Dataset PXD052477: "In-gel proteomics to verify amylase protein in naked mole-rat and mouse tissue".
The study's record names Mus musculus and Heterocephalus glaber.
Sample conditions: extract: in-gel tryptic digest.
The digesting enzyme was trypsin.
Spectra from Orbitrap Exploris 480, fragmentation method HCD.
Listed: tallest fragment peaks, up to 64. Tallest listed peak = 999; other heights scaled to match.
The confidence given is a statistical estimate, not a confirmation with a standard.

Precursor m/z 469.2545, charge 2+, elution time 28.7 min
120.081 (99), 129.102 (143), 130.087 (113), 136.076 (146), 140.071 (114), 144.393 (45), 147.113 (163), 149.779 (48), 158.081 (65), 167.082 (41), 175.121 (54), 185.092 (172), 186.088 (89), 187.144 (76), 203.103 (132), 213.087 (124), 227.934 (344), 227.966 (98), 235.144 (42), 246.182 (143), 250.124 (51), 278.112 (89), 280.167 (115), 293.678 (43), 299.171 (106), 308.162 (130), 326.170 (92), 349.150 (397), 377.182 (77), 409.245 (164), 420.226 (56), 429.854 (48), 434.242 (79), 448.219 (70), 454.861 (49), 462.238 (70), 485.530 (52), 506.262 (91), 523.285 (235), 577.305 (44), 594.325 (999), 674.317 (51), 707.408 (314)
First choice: ETIANYVK (99%)
Formula: C42H68N10O14
Error: +3.0 ppm
Explained intensity: 67%
Bonds covered: 6 of 7
Observed mass: 936.494 Da
What each peak is: 129.102 is y(1)-H2O; 130.087 is y(1)-NH3; 136.076 is imm Y; 147.113 is y(1); 186.088 is AN internal; 203.103 is a(2); 213.087 is b(2)-H2O; 246.182 is y(2); 278.112 is NY internal; 299.171 is IAN internal; 326.170 is b(3)-H2O; 349.150 is ANY internal; 377.182 is NYV internal; 409.245 is y(3); 448.219 is ANYV internal; 462.238 is IANY internal; 506.262 is y(4)-NH3; 523.285 is y(4); 594.325 is y(5); 674.317 is b(6)-H2O; 707.408 is y(6)